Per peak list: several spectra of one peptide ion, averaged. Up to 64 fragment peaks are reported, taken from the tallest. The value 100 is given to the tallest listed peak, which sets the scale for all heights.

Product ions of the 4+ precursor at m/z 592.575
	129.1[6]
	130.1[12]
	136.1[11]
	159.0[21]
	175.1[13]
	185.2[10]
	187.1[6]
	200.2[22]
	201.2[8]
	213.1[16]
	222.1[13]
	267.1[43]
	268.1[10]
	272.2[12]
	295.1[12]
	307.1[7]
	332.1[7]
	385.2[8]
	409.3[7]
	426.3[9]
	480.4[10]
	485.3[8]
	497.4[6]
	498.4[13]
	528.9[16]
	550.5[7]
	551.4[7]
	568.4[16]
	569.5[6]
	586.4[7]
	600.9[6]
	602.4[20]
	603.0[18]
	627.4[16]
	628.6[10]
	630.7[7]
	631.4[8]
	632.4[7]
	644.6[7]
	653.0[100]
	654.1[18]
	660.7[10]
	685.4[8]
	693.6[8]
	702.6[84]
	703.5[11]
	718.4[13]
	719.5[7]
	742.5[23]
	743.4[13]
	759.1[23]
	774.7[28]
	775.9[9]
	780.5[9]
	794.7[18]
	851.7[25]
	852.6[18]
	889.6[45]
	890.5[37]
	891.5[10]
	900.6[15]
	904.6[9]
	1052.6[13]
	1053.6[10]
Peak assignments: 175.1 y1, 485.3 y8++, 528.9 y9++, 602.4 y10++, 653.0 y11++, 702.6 y12++, 759.1 y13++, 794.7 y14++, 900.6 y16++, 600.9 y16+++, 426.3 b4, 497.4 b5, 568.4 b6, 780.5 b8, 693.6 y12-H2O++, 409.3 b4-NH3, 480.4 b5-NH3, 551.4 b6-NH3, 569.5 b6 iso1
Leading candidate: QLLAAAPDALVTFSTTEVAHRR (prob. 99%)
Modified residues: none | Explained intensity: 38% | Cleavages seen: 11 of 21 | Order taken from the database: Q1-A4, P7-D8, T15-R21

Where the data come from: Species of origin: Zea mays. Frag. method: HCD. Fragment tolerance: 0.5 m/z.